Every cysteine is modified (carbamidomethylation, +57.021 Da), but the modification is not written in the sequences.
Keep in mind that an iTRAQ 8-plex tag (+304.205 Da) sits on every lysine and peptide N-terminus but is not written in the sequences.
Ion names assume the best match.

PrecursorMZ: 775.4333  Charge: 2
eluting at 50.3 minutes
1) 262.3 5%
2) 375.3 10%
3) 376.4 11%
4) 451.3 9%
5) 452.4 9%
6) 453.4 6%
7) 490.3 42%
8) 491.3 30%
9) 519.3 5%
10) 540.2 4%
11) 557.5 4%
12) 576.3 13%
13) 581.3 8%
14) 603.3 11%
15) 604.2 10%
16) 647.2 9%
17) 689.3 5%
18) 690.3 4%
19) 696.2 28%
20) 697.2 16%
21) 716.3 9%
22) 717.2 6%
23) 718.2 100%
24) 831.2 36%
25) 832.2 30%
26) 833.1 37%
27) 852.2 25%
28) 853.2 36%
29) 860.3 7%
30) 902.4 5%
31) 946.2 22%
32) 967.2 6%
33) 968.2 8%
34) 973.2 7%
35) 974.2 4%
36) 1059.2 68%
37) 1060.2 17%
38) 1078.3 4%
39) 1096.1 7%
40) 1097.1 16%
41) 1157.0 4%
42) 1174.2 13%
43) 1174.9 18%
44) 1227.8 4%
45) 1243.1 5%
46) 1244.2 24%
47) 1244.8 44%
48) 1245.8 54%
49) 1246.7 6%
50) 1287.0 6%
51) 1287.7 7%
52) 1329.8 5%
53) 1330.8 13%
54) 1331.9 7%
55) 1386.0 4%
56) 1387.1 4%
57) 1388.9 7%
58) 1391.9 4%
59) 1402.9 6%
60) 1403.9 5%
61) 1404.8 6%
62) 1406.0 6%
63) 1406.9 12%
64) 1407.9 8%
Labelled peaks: 519.3 (y5), 576.3 (a3 or y6), 647.2 (y7), 689.3 (a4), 718.2 (y8), 833.1 (y9), 946.2 (y10), 1059.2 (y11), 1060.2 (y11 M+1), 1174.2 (y12)
Best match: ADLIDAAGSSLGR (0.90)
Modifications: only the fixed ones
Elemental formula: C58[13C]7H112N19[15N]O23
Monoisotopic mass: 1548.8414 Da
Intensity explained: 30%
Backbone bonds with an ion: 7 of 12
Source protein: HECT domain E3 ubiquitin protein ligase 4 (Hectd4, A0A8I5ZZM0)
Neutral mass: 1548.852 Da

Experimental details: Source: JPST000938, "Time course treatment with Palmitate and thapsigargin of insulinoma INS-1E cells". The origin of the sample is Rattus rattus. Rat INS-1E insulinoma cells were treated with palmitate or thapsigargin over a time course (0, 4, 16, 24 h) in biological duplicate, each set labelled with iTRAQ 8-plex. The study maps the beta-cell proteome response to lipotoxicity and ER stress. Sample details: material: INS-1E insulinoma cells; strain: INS-1E. The peptides result from digestion with trypsin. Mass spectrometer LTQ Orbitrap Velos, fragmentation CID. Fragment m/z values are accurate only to about 0.5.